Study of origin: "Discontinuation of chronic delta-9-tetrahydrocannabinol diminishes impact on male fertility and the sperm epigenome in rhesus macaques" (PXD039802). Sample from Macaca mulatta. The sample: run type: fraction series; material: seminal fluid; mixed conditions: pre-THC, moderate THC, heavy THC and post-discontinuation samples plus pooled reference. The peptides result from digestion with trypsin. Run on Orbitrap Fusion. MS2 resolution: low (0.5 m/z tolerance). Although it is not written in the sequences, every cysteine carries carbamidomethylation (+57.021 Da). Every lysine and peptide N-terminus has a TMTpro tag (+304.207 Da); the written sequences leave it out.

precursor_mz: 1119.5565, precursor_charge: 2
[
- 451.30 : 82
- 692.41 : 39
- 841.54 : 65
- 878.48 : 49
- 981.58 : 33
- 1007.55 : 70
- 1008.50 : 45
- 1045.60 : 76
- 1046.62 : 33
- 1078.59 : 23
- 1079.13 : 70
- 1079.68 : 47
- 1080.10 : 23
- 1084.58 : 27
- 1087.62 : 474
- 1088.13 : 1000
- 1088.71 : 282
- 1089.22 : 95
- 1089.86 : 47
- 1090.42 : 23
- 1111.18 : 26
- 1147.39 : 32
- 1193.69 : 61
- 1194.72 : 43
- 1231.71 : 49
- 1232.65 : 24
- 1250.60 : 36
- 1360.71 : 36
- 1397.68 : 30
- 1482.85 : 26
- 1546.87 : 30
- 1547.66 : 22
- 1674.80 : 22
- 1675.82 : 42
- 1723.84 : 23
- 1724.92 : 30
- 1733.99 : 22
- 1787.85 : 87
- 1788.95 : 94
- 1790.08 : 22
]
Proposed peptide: NSWGEEWGM[+15.9949]GGYIK
Confidence: near certain
Formula: C89[13C]14H150N20[15N]4O29S; Monoisotopic mass: 2237.1072 Da; Bond coverage: 8 of 13; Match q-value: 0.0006; Stretches of unproven order: N1-W3, G4-E5, G10-Y12
Marked peaks: b13 13C 1788.95, b13 1787.85, y1 451.30, y7 1045.60, b6 1007.55, y5 841.54, b7 1193.69, y8 1231.71, b5 878.48, b6 13C 1008.50, b7 13C 1194.72, b3 692.41, y9 1360.71, b8 1250.60, y7 13C 1046.62, b9 1397.68, y11 1546.87, b12 1674.80